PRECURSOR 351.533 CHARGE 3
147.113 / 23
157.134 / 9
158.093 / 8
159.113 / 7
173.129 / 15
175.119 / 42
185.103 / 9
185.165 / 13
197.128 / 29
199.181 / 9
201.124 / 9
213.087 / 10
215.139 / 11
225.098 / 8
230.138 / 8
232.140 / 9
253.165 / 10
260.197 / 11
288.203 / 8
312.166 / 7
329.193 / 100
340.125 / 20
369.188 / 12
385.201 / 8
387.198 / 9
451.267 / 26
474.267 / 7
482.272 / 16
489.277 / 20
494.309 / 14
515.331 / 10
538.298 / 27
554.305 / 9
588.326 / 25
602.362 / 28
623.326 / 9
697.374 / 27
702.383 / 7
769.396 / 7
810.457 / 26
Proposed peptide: ELLRPDPGR
ID confidence: 99%
Close rivals: nothing close
Chemical formula: C45H77N15O14 | Theoretical neutral mass: 1051.5774 Da | Share of listed intensity explained: 41% | Backbone bonds with an ion: 5 of 8 | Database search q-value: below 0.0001 | From protein: Splicing regulator ARVCF (Arvcf, P98203) | Position in protein: 924-932 | Residues the ladder does not order: E1-L2, R4-D6
Ion assignments:
158.093 → y1-NH3
175.119 → y1
215.139 → a2
232.140 → y2
312.166 → y3-NH3
329.193 → y3
369.188 → int RPD
482.272 → int LRPD
494.309 → b4-H2O
697.374 → y6
810.457 → y7

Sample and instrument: The sample comes from Mus musculus. Experimental condition: material: RNA pull-down eluate from differentiated neuronal cell lysate; extract: desthiobiotinylated RNA affinity purification. Digestion was done with trypsin. The experiment used Q Exactive HF as its mass spectrometer. The peak lists were processed by MaxQuant, which moves fragments of known charge to their 1+ m/z.